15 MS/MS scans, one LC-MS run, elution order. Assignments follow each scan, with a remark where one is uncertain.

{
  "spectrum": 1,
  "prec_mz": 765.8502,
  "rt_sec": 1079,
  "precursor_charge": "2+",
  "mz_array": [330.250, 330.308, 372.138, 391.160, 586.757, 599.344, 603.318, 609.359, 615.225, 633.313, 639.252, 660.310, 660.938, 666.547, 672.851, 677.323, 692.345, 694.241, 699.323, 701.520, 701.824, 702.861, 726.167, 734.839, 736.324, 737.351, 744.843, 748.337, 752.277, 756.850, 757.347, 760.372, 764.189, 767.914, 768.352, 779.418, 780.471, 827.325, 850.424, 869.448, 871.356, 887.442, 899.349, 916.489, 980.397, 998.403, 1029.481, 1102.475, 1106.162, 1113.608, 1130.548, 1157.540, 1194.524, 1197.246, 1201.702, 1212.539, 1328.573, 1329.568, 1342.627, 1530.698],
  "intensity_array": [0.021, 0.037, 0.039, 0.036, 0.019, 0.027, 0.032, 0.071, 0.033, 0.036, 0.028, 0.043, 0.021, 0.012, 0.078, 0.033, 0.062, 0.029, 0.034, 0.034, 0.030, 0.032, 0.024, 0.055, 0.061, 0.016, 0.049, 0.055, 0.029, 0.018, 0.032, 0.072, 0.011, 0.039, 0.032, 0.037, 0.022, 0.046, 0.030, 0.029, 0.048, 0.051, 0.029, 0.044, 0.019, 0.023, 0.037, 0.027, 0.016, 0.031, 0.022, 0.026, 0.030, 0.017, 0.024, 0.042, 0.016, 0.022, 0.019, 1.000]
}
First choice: STC[+57.0215]EHHFVTIDGK (fair)
Annotated peaks:
615.225: b5
752.277: b6
756.850: precursor-H2O²⁺
757.347: precursor-NH3²⁺
779.418: y7
871.356: a7
899.349: b7
916.489: y8
980.397: b8-H2O
998.403: b8
1194.524: b10-H2O
1212.539: b10
1342.627: y11
1530.698: precursor

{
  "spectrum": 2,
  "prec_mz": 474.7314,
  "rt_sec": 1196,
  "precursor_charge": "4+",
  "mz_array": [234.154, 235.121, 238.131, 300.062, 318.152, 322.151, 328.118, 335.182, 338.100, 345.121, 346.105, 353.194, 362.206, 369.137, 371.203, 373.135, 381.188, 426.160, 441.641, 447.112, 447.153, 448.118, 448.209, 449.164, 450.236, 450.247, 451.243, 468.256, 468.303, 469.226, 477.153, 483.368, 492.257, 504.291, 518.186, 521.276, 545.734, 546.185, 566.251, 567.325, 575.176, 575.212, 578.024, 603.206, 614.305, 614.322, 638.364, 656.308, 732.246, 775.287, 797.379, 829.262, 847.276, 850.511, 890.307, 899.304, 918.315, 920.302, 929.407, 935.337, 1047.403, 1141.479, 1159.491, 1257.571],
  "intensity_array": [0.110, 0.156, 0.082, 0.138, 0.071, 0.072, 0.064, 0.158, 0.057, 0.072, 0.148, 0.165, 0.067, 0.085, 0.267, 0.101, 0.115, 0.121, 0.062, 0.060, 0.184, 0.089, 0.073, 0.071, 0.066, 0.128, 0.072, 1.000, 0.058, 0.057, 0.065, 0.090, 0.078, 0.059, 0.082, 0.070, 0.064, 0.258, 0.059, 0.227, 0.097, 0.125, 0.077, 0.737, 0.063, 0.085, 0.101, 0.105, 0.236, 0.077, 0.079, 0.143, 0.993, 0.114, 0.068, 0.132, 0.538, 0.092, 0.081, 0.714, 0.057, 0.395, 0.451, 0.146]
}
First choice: M[+15.9949]T[-18.0106]DEAGEDAKLVAVPHSK (speculative); or M[+15.9949]TDE[-18.0106]AGEDAKLVAVPHSK (speculative); or M[+15.9949]TD[-18.0106]EAGEDAKLVAVPHSK (speculative); or M[+15.9949]TDEAGE[-18.0106]DAKLVAVPHSK (speculative)
Annotated peaks for the leading candidate:
235.121: internal PH
322.151: internal PHS
346.105: b3
353.194: y3-H2O
371.203: y3
373.135: internal DEAG
450.247: y4-H2O
468.256: y4
546.185: b5
567.325: y5
575.212: a6
603.206: b6
638.364: y6
732.246: b7
829.262: b8-H2O
847.276: b8
850.511: y8
918.315: b9
1141.479: b11-H2O
1159.491: b11

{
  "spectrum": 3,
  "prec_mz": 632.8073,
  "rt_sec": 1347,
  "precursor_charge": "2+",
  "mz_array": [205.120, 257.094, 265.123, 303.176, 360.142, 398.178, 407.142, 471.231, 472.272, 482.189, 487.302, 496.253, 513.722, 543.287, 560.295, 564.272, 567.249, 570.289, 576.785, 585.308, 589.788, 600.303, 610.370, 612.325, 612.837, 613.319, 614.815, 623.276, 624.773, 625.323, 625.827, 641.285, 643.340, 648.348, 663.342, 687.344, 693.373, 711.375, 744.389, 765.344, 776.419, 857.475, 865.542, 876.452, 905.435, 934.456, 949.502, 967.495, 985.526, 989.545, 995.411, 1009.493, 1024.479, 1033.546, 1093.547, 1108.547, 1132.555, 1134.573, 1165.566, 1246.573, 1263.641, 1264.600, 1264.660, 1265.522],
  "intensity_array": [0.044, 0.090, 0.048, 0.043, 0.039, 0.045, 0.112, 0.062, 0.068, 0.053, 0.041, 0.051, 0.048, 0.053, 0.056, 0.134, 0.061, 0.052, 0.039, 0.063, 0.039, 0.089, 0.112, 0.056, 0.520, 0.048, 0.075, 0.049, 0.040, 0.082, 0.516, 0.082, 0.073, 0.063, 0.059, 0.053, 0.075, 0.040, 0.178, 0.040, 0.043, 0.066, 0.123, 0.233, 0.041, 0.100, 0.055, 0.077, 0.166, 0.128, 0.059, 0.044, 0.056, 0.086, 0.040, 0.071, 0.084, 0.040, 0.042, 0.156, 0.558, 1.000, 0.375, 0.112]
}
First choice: MM[+15.9949]QLTGNPEVK isolated at M+1 (tentative); or M[+15.9949]MQLTGNPEVK isolated at M+1 (speculative)
Annotated peaks for the leading candidate:
407.142: b3
472.272: y4
625.323: y6-H2O
643.340: y6
744.389: y7
857.475: y8
985.526: y9
1132.555: y10

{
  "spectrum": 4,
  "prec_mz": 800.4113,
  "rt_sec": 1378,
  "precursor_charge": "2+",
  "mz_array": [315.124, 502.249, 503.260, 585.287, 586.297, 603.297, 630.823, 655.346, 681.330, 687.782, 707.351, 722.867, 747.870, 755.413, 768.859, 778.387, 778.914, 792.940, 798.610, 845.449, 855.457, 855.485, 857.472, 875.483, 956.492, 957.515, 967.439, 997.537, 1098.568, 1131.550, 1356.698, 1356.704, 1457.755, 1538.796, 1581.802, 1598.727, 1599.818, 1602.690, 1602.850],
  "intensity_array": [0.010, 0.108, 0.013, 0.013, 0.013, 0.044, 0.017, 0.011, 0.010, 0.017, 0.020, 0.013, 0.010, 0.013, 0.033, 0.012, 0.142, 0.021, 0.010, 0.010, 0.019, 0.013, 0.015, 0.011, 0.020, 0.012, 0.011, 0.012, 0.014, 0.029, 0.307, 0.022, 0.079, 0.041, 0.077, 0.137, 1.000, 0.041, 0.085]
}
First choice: [+43.0058]-VTPKGETQLTPEEK (tentative)
Annotated peaks:
502.249: y4
585.287: y5-H2O
603.297: y5
655.346: b6
997.537: b9
1098.568: b10
1131.550: y10
1356.698: y12
1457.755: y13
1599.818: precursor

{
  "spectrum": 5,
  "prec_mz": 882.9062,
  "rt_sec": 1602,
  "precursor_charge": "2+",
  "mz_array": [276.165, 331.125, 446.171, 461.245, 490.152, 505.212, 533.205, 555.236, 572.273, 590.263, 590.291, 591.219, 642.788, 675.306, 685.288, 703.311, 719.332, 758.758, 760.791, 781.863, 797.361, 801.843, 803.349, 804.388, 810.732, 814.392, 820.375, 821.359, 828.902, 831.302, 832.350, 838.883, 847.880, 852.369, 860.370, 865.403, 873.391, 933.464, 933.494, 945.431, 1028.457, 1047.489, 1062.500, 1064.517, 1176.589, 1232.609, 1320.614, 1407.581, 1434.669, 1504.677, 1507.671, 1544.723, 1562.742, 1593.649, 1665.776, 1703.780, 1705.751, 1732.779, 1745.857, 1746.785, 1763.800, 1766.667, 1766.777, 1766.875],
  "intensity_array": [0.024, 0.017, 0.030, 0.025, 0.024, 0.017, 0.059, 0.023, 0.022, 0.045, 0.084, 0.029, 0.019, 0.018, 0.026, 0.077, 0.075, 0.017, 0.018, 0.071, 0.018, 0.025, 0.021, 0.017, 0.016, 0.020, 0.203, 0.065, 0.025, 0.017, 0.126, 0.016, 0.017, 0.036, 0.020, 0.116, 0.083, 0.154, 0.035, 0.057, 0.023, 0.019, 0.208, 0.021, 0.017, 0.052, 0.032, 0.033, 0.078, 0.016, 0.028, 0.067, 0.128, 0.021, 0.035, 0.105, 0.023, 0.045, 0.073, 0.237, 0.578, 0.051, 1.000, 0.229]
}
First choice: AMQDSGLEITEENATR (firm)
Mass error: -1.0 ppm; Share of listed intensity explained: 33%; Bond coverage: 11 of 15; Termini: one end was not made by the enzyme
Annotated peaks:
276.165: y2
331.125: internal QDS
446.171: b4
461.245: y4
533.205: b5
572.273: y5-H2O
590.291: y5
685.288: b7-H2O
703.311: b7
719.332: y6
781.863: y14²⁺
803.349: y7-NH3
820.375: y7
832.350: b8
838.883: y15-NH3²⁺
933.464: y8
945.431: b9
1028.457: b10-H2O
1062.500: y9
1232.609: y11
1434.669: y13
1544.723: y14-H2O
1562.742: y14

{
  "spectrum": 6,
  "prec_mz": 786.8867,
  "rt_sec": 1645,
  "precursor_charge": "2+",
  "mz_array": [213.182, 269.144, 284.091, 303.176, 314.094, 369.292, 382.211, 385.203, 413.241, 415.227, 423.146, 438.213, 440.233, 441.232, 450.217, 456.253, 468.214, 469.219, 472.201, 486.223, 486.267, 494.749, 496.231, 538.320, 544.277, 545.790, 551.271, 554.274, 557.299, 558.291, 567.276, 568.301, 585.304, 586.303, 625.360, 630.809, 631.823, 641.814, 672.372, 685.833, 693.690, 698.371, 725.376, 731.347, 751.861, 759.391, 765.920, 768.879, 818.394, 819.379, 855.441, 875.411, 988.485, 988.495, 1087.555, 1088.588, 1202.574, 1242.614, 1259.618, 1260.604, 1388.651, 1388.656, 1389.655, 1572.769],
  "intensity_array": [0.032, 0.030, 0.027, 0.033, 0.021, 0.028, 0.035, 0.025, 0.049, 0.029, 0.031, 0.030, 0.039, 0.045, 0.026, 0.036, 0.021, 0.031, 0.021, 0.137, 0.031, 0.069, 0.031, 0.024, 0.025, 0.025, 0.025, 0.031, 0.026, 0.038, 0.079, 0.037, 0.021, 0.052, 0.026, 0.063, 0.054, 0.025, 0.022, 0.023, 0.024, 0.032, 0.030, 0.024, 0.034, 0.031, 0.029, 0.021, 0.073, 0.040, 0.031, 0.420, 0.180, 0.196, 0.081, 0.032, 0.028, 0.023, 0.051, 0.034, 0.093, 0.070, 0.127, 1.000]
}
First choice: ALEGDVLGSYQHGAR (firm)
Mass error: -6.6 ppm; Share of listed intensity explained: 60%; Bond coverage: 11 of 14; Termini: one end was not made by the enzyme
Annotated peaks:
303.176: y3
438.213: y8²⁺
440.233: y4
468.214: b5-H2O
486.223: b5
494.749: y9²⁺
544.277: y10²⁺
551.271: y5-NH3
567.276: b6-H2O
568.301: y5
685.833: y13-H2O²⁺
698.371: b7
731.347: y6
818.394: y7
875.411: y8
988.495: y9
1087.555: y10
1202.574: y11
1259.618: y12
1388.656: y13
1572.769: precursor

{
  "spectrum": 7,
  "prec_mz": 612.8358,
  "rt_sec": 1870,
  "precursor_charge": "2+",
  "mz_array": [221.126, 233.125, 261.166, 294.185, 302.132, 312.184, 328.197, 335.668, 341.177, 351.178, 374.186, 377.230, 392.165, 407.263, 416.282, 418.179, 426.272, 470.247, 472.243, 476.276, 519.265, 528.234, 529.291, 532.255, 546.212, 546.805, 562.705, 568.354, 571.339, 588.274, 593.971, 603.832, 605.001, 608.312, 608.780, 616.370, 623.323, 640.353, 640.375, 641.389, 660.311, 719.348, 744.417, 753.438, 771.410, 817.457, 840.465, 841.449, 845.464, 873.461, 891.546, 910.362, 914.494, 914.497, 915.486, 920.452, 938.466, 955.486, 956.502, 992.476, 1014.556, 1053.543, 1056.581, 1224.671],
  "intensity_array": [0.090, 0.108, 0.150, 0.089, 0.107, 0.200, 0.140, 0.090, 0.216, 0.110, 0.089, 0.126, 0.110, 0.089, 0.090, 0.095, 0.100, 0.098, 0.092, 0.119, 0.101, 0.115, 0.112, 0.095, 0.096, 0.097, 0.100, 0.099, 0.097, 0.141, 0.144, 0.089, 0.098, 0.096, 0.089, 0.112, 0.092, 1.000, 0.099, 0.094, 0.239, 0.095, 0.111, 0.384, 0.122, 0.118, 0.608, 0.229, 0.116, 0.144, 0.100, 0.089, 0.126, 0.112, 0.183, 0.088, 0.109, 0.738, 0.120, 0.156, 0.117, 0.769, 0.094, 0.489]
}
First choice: GLVDSILTHRN (firm)
Mass error: -4.2 ppm; Share of listed intensity explained: 36%; Bond coverage: 5 of 10; Termini: one end was not made by the enzyme
Annotated peaks:
302.132: internal VDS
472.243: b5
519.265: y9-NH3²⁺
546.805: b10²⁺
603.832: precursor-H2O²⁺
623.323: y5-NH3
640.353: y5
753.438: y6
840.465: y7
938.466: y8-NH3
955.486: y8
1224.671: precursor

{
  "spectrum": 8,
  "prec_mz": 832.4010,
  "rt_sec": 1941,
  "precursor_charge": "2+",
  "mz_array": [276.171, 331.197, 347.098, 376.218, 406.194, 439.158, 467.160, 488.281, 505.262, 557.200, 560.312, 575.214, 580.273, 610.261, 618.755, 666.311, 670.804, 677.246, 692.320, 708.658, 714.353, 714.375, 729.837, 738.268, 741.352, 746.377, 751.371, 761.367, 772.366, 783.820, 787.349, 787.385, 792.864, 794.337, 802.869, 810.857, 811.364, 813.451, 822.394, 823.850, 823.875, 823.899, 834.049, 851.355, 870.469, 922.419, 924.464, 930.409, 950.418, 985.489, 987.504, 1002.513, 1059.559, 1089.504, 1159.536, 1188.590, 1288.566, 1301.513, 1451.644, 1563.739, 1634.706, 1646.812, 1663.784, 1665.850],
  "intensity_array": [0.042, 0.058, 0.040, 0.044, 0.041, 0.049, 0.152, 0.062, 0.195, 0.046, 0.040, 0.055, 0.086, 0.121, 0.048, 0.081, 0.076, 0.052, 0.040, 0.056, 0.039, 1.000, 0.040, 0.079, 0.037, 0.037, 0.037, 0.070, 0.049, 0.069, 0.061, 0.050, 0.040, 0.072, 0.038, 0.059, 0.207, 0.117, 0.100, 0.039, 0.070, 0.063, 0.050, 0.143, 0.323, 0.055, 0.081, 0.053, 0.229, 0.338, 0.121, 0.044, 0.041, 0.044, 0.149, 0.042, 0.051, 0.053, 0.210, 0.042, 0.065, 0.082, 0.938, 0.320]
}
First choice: unassigned

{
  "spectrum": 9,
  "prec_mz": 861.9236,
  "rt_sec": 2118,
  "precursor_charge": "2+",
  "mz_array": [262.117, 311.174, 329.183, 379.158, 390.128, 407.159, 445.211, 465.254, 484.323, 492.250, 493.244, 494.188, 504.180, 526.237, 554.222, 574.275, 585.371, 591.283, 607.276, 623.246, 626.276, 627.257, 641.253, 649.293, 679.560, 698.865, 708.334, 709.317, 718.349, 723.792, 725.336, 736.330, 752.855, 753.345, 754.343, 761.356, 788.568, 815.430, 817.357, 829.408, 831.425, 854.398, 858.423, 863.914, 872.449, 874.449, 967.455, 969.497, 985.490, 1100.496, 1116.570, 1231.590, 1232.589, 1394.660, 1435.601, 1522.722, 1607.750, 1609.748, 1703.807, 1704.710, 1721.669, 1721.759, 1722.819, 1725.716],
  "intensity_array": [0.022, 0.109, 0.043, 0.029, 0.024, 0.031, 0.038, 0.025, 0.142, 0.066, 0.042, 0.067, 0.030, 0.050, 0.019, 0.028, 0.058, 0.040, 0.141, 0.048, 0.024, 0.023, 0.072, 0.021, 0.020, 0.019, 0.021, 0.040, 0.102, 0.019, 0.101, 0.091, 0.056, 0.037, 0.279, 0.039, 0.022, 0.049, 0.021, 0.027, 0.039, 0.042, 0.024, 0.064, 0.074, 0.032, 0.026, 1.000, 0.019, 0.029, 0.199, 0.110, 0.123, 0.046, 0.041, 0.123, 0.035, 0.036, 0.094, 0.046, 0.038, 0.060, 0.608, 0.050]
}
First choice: LSQYDFPGDDTPIVR (firm)
Mass error: +3.8 ppm; Share of listed intensity explained: 57%; Bond coverage: 10 of 14; Termini: one end was not made by the enzyme
Annotated peaks:
311.174: b3-H2O
329.183: b3
407.159: internal QYD
484.323: y4
492.250: b4
494.188: internal SQYD
554.222: internal QYDF
585.371: y5
607.276: b5
736.330: b6-H2O
752.855: y13-H2O²⁺
753.345: y13-NH3²⁺
754.343: b6
815.430: y7
872.449: y8
969.497: y9
1116.570: y10
1231.590: y11
1232.589: y11 iso1
1394.660: y12
1522.722: y13
1609.748: y14

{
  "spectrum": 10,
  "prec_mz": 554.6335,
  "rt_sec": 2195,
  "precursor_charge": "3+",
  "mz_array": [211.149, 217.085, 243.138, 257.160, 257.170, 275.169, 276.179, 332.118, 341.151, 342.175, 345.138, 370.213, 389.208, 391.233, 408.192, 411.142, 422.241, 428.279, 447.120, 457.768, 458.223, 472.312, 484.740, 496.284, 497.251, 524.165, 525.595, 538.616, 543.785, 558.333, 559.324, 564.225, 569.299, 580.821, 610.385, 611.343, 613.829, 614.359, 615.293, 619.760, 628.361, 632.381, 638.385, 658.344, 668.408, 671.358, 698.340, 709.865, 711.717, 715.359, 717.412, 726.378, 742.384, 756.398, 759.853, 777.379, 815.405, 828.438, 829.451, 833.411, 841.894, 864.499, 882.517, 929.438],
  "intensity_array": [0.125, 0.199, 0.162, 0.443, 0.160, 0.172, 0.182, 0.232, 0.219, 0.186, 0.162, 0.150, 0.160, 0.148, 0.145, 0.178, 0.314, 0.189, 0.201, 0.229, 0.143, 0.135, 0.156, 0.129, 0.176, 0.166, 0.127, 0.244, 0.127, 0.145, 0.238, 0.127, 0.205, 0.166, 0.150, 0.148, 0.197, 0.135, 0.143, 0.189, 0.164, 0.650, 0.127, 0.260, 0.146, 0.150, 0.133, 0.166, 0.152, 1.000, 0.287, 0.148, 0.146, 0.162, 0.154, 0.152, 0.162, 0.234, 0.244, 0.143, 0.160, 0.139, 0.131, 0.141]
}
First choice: SEQLKEIMAPLFQK (firm)
Mass error: -4.3 ppm; Share of listed intensity explained: 29%; Bond coverage: 8 of 13; Termini: one end was not made by the enzyme
Annotated peaks:
217.085: b2
257.160: y2-H2O
275.169: y2
345.138: b3
422.241: y3
458.223: b4
569.299: b5-NH3
632.381: y5
698.340: b6-NH3
715.359: b6
828.438: b7

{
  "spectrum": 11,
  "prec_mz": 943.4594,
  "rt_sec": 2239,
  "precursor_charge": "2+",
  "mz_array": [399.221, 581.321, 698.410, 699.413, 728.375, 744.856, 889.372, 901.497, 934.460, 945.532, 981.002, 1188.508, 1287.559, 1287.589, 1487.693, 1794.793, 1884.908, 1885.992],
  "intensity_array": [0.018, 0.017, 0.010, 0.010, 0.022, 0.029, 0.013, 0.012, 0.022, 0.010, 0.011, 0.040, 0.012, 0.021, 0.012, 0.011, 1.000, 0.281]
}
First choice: IGEVTVVDESEPFAHEK (good)
Mass error: -3.3 ppm; Share of listed intensity explained: 10%; Bond coverage: 4 of 16; Termini: one end was not made by the enzyme
Annotated peaks:
399.221: b4
581.321: b6-H2O
698.410: b7
728.375: y6
934.460: precursor-H2O²⁺
1188.508: y10
1287.589: y11
1487.693: y13

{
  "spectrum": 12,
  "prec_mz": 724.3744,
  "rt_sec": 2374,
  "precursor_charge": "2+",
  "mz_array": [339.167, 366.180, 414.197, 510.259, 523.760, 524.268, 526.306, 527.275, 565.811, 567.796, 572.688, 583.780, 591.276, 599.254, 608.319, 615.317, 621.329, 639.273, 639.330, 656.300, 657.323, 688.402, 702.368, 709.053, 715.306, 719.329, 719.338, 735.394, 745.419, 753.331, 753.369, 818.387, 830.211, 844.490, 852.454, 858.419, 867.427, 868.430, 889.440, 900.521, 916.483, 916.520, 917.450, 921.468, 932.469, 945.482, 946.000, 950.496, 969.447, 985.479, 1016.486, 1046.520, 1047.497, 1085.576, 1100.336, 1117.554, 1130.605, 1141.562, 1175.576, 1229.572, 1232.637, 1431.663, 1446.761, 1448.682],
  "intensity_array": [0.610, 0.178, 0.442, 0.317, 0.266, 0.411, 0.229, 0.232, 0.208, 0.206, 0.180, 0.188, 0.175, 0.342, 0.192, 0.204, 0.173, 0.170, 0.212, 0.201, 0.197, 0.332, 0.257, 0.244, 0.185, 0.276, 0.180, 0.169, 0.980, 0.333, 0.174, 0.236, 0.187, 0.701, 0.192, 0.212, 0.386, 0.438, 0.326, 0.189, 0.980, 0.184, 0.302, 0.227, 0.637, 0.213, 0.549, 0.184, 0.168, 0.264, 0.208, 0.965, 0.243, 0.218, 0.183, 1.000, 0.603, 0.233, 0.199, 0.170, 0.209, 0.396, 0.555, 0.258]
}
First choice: LDANLKDFEAQLA (tentative)
Annotated peaks:
414.197: b4
510.259: b5-NH3
523.760: b9²⁺
527.275: b5
753.369: b7-NH3
921.468: y8
1046.520: b9
1117.554: b10

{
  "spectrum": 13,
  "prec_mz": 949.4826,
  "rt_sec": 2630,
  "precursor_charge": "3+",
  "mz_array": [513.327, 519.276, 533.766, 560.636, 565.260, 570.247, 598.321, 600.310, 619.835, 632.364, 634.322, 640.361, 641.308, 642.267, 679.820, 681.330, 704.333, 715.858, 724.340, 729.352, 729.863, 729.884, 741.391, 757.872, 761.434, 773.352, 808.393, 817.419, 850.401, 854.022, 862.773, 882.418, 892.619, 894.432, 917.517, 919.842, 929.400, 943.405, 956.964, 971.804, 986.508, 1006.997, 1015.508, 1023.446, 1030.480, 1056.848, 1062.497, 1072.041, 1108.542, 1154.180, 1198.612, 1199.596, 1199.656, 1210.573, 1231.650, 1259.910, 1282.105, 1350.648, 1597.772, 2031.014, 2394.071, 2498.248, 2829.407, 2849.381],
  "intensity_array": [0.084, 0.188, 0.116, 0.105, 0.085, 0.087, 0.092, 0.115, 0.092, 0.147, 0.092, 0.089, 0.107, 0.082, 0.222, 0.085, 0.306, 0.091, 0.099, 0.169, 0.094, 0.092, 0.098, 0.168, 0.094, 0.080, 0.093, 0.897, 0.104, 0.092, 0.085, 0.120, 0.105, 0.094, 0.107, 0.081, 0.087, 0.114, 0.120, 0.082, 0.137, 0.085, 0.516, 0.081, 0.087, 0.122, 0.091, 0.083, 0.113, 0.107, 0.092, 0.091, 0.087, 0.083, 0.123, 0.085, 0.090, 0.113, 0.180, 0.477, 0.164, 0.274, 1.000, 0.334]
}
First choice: KENNFALPAVNC[+57.0215]VGTDSINAVLETAAK (good)
Mass error: -0.7 ppm; Share of listed intensity explained: 37%; Bond coverage: 10 of 26; Termini: one end was not made by the enzyme
Annotated peaks:
519.276: y5
632.364: y6
641.308: internal PAVNC[+57.0215]V
679.820: b12²⁺
704.333: b6
729.352: b13²⁺
757.872: b14²⁺
808.393: b15²⁺
817.419: b7
956.964: b18-H2O²⁺
1006.997: y20-NH3²⁺
1015.508: y20²⁺
1072.041: y21²⁺
1198.612: b11
1231.650: y12
1350.648: b26²⁺
1597.772: b15-H2O

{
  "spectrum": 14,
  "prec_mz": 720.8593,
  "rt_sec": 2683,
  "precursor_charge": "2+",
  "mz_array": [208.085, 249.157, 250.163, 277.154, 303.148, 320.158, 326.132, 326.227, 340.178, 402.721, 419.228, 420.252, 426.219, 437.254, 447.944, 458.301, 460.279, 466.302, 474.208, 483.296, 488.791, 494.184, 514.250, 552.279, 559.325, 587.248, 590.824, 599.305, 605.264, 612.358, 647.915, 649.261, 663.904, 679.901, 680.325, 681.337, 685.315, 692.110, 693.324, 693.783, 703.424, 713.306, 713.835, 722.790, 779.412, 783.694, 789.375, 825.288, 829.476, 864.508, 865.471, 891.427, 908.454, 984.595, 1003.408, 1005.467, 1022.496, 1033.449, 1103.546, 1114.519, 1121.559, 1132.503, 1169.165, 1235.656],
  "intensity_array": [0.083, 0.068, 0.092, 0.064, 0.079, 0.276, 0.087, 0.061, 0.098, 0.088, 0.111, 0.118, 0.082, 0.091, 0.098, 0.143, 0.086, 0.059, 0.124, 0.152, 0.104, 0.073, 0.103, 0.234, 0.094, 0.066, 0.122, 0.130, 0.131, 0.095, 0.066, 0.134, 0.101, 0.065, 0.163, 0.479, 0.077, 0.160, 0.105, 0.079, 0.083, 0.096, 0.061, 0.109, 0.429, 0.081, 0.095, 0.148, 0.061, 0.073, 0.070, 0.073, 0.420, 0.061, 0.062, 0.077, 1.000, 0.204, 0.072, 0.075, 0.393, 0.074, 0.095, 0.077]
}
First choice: [+43.0058]-YIVNEVQDVYR (fair)
Annotated peaks:
320.158: b2
419.228: b3
437.254: y3
552.279: y4
680.325: y5
779.412: y6
891.427: y7-NH3
908.454: y7
1005.467: y8-NH3
1022.496: y8
1103.546: b9
1121.559: y9

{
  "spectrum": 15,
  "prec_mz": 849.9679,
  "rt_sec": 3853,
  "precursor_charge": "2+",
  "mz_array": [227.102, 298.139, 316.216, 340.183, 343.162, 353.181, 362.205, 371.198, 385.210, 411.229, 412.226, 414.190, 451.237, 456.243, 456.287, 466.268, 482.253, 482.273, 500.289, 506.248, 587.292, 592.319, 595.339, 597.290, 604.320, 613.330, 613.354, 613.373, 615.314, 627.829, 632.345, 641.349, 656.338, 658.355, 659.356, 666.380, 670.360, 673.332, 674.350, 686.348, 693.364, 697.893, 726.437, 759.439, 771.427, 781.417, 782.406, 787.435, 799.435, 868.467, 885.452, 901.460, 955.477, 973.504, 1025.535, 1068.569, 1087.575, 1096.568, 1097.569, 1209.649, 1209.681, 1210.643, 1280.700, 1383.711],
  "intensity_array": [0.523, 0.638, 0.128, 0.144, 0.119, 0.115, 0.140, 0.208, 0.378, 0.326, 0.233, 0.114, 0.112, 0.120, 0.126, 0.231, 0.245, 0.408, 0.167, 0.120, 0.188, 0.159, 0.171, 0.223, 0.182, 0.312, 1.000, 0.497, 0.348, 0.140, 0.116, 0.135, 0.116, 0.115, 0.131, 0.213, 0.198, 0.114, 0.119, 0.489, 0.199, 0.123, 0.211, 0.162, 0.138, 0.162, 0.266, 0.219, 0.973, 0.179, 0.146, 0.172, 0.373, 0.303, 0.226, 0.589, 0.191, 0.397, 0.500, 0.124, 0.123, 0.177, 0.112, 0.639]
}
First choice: SSIPVFGVDALPEALAL (good)
Mass error: -1.6 ppm; Share of listed intensity explained: 37%; Bond coverage: 5 of 16; Termini: one end was not made by the enzyme
Annotated peaks:
298.139: internal PEA
343.162: internal GVDA
385.210: b4
466.268: b5-H2O
500.289: internal PVFGV
595.339: y6-H2O
613.330: b6-H2O
613.354: y6
615.314: internal PVFGVD
670.360: b7-H2O
726.437: y7
759.439: a8
787.435: b8
955.477: b10-H2O
973.504: b10
1068.569: b11-H2O
1383.711: b14

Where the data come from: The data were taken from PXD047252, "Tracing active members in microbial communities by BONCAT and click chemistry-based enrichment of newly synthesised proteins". Organisms in this study: Saccharomyces cerevisiae and Escherichia coli str. K-12 substr. W3110. Sample details: extract: newly synthesised protein eluate (amino acid-blocked streptavidin beads). The protease here was trypsin. Instrument | Bruker Daltonics timsTOF series.